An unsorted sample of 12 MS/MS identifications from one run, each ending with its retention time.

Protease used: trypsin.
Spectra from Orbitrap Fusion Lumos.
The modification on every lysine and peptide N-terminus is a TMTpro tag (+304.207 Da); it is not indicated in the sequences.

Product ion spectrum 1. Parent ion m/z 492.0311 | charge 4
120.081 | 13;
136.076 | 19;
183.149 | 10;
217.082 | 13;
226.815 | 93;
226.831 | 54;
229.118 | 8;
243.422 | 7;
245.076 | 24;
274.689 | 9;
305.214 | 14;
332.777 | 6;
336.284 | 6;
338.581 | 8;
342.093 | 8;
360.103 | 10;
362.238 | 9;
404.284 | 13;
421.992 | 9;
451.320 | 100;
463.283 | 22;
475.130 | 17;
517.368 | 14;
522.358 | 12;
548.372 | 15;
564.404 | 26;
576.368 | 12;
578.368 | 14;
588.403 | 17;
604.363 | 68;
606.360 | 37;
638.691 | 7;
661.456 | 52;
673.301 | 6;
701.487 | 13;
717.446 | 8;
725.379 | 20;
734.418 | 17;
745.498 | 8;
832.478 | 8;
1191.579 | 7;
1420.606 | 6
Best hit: GEIIDEDDLPIK [99%]
Explained peaks:
ion	m/z
cleaved tag	305.214
internal DED-H2O	342.093
internal DED	360.103
b1+	362.238
y1+	451.320
a2+	463.283
internal DEDD	475.130
y2+	564.404
a3+	576.368
b3+	604.363
y3+	661.456
b4+	717.446
b5+	832.478
b8+	1191.579
Retention time: 76.0 min

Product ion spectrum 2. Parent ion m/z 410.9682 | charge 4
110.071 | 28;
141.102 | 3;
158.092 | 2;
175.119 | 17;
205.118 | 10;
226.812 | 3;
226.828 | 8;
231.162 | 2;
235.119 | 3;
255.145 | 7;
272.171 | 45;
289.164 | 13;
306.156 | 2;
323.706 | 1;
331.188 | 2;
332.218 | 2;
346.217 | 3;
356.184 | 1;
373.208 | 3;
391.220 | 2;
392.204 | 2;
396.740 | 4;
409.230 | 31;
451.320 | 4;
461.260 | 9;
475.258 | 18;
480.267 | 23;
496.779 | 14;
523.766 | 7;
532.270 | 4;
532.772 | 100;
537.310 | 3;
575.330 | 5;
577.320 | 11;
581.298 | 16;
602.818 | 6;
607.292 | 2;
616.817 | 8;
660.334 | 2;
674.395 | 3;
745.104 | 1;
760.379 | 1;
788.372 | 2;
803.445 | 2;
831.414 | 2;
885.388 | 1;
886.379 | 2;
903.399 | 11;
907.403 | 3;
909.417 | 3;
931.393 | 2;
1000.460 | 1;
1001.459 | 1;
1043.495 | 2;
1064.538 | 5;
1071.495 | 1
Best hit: RMVEEDPAHPR [99%]
Explained peaks:
ion	m/z
immonium H	110.071
y1-NH3+	158.092
y1+	175.119
y3++	205.118
b1++	231.162
internal HP	235.119
y2-NH3+	255.145
y2+	272.171
y5++	289.164
internal PAH	306.156
b3++	346.217
y3-H2O+	391.220
y3-NH3+	392.204
y3+	409.230
b5++	475.258
y4+	480.267
b6-H2O++	523.766
b6++	532.772
b2-NH3+	575.330
y5+	577.320
b7++	581.298
b8++	616.817
b3-NH3+	674.395
b4-NH3+	803.445
b6+	1064.538
Retention time: 31.6 min

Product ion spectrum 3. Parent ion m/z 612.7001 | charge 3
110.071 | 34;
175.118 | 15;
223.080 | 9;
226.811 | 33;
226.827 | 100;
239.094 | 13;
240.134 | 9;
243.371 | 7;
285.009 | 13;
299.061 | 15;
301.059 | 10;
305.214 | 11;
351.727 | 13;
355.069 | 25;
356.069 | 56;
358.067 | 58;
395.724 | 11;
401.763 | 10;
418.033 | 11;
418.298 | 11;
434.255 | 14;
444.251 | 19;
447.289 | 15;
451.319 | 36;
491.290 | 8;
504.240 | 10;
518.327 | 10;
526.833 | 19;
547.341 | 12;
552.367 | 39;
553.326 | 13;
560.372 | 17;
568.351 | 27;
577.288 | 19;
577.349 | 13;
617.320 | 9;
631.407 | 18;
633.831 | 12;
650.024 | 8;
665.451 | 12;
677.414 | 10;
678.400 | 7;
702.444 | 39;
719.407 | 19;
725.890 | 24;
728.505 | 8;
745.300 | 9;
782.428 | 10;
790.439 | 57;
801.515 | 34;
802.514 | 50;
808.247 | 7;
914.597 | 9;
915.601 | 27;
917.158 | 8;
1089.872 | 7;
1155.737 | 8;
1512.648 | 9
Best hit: WLDAPAAAALTK [99%]
Explained peaks:
ion	m/z
cleaved tag	305.214
y1+	451.319
b1+	491.290
y2+	552.367
y3+	665.451
b3+	719.407
b4+	790.439
Retention time: 83.1 min

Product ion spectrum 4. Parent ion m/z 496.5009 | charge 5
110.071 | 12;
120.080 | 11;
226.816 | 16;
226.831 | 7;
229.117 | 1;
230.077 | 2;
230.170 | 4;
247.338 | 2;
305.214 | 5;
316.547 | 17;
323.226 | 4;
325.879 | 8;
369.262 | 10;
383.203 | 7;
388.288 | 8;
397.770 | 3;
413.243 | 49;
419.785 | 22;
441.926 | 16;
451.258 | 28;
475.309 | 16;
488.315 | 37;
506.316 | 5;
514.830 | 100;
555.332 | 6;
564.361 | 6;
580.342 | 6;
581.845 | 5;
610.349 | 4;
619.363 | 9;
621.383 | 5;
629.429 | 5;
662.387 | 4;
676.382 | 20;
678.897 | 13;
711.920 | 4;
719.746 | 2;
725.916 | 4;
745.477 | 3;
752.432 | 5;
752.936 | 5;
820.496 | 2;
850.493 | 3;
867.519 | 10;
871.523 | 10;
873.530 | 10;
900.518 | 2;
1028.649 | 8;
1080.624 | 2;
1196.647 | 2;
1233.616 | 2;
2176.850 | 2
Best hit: KTHFDNVPVKPQR [99%]
Explained peaks:
ion	m/z
immonium H	110.071
immonium F	120.080
internal DN	230.077
cleaved tag	305.214
b3+++	325.879
b1++	369.262
y3-NH3+	383.203
b5+++	413.243
b2++	419.785
b6+++	451.258
b3++	488.315
y6-NH3++	506.316
y6++	514.830
y7++	564.361
b5-H2O++	610.349
b5++	619.363
y8++	621.383
internal PVK	629.429
b6++	676.382
y9++	678.897
b7++	725.916
y10++	752.432
y10++ iso1	752.936
y6+	1028.649
Retention time: 46.9 min

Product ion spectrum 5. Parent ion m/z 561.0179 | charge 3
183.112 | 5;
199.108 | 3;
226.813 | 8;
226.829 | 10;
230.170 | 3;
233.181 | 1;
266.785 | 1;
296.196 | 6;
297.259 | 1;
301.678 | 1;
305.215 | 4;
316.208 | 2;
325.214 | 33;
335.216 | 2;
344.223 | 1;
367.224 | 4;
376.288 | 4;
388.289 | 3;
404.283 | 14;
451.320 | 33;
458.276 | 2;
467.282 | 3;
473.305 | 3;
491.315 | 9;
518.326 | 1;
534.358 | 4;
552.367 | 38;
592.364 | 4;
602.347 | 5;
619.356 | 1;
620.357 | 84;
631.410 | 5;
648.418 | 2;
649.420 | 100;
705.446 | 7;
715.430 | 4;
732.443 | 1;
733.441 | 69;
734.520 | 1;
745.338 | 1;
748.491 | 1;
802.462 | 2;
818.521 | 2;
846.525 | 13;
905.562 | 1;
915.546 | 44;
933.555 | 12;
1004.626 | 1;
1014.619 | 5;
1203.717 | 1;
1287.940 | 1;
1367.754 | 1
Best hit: VSELLSVPTK [99%]
Explained peaks:
ion	m/z
internal PT	199.108
cleaved tag	305.215
y3-H2O++	316.208
y3++	325.214
a1+	376.288
b1+	404.283
y1+	451.320
b2-H2O+	473.305
b2+	491.315
y2-H2O+	534.358
y2+	552.367
a3+	592.364
b3-H2O+	602.347
b3+	620.357
y3-H2O+	631.410
y3+	649.420
a4+	705.446
b4-H2O+	715.430
b4+	733.441
y4+	748.491
b5+	846.525
a6+	905.562
b6-H2O+	915.546
b6+	933.555
b7-H2O+	1014.619
Retention time: 78.5 min

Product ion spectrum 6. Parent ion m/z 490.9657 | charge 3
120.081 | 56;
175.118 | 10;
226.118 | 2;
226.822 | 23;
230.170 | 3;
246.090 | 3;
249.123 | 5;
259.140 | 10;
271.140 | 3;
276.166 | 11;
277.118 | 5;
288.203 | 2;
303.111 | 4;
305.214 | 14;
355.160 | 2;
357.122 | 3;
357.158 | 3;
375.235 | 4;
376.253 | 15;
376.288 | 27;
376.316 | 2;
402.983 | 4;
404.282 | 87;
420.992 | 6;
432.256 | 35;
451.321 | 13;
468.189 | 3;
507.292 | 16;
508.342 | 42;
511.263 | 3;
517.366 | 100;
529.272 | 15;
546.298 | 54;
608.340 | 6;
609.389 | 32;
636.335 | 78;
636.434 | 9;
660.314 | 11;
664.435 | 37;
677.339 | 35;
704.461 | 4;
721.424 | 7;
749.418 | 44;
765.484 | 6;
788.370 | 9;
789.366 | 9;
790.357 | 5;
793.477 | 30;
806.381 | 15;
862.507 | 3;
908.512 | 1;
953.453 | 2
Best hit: AMELLTGK [99%]
Explained peaks:
ion	m/z
cleaved tag	305.214
b1+	376.253
y1+	451.321
b2+	507.292
y2+	508.342
a3+	608.340
y3+	609.389
b3+	636.335
y4-H2O+	704.461
a4+	721.424
b4+	749.418
b5+	862.507
Apparently also in the isolation window: VLFEMNGVTR [z=3] - y1+ 175.118, y2+ 276.166, y3+ 375.235, y4+ 432.256, b2+ 517.366, y5+ 546.298, b3+ 664.435, y6+ 677.339, b4+ 793.477, y7+ 806.381, y8+ 953.453
Retention time: 76.2 min

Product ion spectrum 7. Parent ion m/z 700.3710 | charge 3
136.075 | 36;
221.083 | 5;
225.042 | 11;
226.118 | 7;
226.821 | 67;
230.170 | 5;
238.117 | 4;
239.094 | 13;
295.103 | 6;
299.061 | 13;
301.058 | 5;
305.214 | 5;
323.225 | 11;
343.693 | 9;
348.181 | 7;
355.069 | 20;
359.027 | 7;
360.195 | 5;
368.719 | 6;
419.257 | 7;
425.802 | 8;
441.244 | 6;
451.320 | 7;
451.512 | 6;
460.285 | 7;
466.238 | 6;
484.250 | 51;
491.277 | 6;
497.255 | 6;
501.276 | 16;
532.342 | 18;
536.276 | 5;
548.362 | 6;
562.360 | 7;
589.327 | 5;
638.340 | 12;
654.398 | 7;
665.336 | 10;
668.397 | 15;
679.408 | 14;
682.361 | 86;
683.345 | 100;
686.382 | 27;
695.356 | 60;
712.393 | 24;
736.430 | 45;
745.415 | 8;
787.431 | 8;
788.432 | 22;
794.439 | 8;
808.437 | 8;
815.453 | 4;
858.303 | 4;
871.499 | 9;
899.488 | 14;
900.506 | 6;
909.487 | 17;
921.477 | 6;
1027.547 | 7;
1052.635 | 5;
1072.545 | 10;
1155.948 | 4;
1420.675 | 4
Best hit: NIFGYQYTIPTHQGR [99%]
Explained peaks:
ion	m/z
immonium Y	136.075
cleaved tag	305.214
y6++	348.181
y3+	360.195
b1+	419.257
y4+	497.255
b2+	532.342
b3+	679.408
y6+	695.356
b4+	736.430
y7+	808.437
a5+	871.499
b5+	899.488
y8+	909.487
b6+	1027.547
y9+	1072.545
y12+	1420.675
Retention time: 72.6 min

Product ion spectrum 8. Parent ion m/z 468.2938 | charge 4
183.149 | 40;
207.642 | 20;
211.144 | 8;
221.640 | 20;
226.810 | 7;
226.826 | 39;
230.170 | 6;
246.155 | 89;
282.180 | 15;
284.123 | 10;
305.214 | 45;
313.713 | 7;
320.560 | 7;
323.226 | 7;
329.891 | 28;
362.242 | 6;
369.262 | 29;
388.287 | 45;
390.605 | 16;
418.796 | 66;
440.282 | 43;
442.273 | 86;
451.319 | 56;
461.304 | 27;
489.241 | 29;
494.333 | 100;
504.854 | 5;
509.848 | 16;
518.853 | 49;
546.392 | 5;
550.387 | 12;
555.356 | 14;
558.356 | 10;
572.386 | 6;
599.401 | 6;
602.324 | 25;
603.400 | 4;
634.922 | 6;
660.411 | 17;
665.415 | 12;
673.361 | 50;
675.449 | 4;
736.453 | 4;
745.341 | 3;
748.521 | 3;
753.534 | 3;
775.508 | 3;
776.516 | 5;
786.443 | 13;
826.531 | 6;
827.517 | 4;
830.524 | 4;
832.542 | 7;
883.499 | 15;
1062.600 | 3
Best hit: HLKPIALAGDAR [99%]
Explained peaks:
ion	m/z
internal PI-CO	183.149
internal PI	211.144
b1++	221.640
y2+	246.155
internal PIA	282.180
cleaved tag	305.214
b3+++	329.891
b4+++	362.242
b1+	442.273
y5+	489.241
b3++	494.333
internal LK	546.392
b2+	555.356
b5++	599.401
y6+	602.324
b6++	634.922
y7+	673.361
y8+	786.443
y9+	883.499
Retention time: 54.7 min

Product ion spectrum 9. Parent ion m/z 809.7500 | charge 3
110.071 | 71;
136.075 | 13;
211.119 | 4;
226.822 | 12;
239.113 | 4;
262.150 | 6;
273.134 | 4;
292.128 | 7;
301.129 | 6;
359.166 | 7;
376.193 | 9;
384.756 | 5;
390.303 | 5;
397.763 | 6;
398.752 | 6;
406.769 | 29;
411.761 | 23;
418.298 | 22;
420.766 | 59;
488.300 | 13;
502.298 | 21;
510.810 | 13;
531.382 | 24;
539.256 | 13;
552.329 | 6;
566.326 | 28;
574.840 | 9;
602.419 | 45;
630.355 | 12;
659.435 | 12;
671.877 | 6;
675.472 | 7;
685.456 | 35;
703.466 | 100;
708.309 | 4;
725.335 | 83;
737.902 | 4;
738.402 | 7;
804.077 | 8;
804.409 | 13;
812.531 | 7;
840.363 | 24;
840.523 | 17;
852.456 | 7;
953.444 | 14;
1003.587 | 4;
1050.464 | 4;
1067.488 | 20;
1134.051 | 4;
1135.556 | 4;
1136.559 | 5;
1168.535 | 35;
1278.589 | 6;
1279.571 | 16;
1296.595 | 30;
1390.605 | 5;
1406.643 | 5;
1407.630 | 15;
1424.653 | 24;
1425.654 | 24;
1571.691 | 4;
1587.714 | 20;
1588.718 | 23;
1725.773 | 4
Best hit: LLATHYQQTNLDWYNSR [99%]
Explained peaks:
ion	m/z
immonium H	110.071
immonium Y	136.075
internal TH-CO	211.119
internal TH	239.113
y2+	262.150
internal HY-CO	273.134
internal YQ	292.128
internal HY	301.129
y3-NH3+	359.166
y3+	376.193
a1+	390.303
b5-H2O++	411.761
b1+	418.298
b5++	420.766
b6++	502.298
b2+	531.382
y4+	539.256
b7++	566.326
b3+	602.419
b8++	630.355
b9-H2O++	671.877
a4+	675.472
b4-H2O+	685.456
b4+	703.466
y5-NH3+	708.309
y5+	725.335
b10++	737.902
b10++ iso1	738.402
precursor-NH3+++	804.077
precursor-NH3+++ iso1	804.409
a5+	812.531
y6+	840.363
b5+	840.523
y7+	953.444
b6+	1003.587
y8-NH3+	1050.464
y8+	1067.488
y9+	1168.535
y10-H2O+	1278.589
y10-NH3+	1279.571
y10+	1296.595
y11-H2O+	1406.643
y11-NH3+	1407.630
y11+	1424.653
y11+ iso1	1425.654
y12+	1587.714
y12+ iso1	1588.718
Retention time: 70.5 min

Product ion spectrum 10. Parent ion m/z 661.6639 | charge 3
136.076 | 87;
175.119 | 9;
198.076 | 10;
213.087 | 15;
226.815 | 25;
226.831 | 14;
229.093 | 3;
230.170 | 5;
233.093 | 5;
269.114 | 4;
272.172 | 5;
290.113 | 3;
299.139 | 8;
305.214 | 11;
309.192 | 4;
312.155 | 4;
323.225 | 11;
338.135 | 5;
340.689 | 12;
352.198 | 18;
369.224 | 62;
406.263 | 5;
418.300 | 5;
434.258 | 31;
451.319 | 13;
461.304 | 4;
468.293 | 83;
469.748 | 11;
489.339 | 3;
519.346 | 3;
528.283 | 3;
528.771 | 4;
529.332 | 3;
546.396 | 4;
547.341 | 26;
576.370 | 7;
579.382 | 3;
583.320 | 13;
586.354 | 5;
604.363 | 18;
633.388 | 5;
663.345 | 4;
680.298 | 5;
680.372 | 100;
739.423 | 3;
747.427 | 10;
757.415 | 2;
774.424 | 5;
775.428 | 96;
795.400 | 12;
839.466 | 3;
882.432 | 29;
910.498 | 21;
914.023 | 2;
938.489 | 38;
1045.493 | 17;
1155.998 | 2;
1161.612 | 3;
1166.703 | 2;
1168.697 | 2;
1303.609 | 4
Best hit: ELGGNYYSDPDVPPR [99%]
Explained peaks:
ion	m/z
immonium Y	136.076
y1+	175.119
internal DP	213.087
internal GGN	229.093
y2+	272.172
cleaved tag	305.214
internal PDV	312.155
y6++	340.689
y3-NH3+	352.198
y3+	369.224
a1+	406.263
b1+	434.258
y4+	468.293
a2+	519.346
b2-H2O+	529.332
b2+	547.341
a3+	576.370
y5+	583.320
b3-H2O+	586.354
b3+	604.363
y6-NH3+	663.345
y6+	680.372
a5+	747.427
b5-H2O+	757.415
b5+	775.428
y7+	795.400
y8+	882.432
a6+	910.498
b6+	938.489
y9+	1045.493
b9+	1303.609
Retention time: 57.7 min

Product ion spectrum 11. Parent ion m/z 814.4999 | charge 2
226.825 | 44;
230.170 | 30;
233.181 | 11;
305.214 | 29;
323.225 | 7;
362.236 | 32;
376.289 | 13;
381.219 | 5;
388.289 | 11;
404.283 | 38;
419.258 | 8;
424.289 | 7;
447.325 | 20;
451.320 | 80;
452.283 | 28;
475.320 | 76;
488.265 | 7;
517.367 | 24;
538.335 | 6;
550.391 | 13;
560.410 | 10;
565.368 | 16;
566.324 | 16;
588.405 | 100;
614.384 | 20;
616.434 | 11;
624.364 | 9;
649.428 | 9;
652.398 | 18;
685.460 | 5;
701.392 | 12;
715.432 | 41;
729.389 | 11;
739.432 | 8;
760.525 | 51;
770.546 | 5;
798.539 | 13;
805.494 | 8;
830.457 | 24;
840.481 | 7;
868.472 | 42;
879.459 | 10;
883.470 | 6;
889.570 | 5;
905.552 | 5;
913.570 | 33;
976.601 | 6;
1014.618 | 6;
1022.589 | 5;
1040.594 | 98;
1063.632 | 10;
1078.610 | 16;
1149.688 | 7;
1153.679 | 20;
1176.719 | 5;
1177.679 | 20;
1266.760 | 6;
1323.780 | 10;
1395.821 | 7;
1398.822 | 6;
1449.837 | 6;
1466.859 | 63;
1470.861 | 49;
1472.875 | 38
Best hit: GILPIDTYK [99%]
Explained peaks:
ion	m/z
cleaved tag	305.214
b1+	362.236
a2+	447.325
y1+	451.320
b2+	475.320
a3+	560.410
b3+	588.405
y2+	614.384
b4+	685.460
y3+	715.432
a5+	770.546
b5+	798.539
precursor-H2O++	805.494
y4+	830.457
b6+	913.570
b7+	1014.618
y6-H2O+	1022.589
y6+	1040.594
a8+	1149.688
y7+	1153.679
b8+	1177.679
y8+	1266.760
Retention time: 77.6 min

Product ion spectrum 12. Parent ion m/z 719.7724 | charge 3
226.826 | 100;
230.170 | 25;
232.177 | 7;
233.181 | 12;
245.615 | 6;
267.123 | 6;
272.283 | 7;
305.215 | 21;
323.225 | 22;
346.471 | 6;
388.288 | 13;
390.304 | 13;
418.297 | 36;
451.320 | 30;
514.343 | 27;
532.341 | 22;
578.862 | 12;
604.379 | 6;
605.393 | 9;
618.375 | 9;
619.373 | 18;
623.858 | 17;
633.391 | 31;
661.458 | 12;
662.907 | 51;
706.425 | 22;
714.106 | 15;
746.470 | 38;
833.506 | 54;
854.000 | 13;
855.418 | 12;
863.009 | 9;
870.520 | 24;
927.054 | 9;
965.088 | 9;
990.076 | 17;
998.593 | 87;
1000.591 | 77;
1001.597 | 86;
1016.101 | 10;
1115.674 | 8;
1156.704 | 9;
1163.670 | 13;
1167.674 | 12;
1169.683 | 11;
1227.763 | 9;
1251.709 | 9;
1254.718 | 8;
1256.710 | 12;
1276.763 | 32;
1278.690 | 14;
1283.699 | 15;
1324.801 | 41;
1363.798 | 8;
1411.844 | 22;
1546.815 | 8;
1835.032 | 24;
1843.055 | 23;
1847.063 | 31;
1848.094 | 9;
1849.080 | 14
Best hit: LNTLSPAEGSKK [99%]
Explained peaks:
ion	m/z
cleaved tag	305.215
a1+	390.304
b1+	418.297
y1+	451.320
y4++	514.343
b2+	532.341
y5++	578.862
a3+	605.393
b3+	633.391
y7++	662.907
y8++	706.425
precursor-NH3+++	714.106
b4+	746.470
b5+	833.506
b11++	854.000
y11++	870.520
b7+	1001.597
y5+	1156.704
y6+	1227.763
y7+	1324.801
y8+	1411.844
Retention time: 56.8 min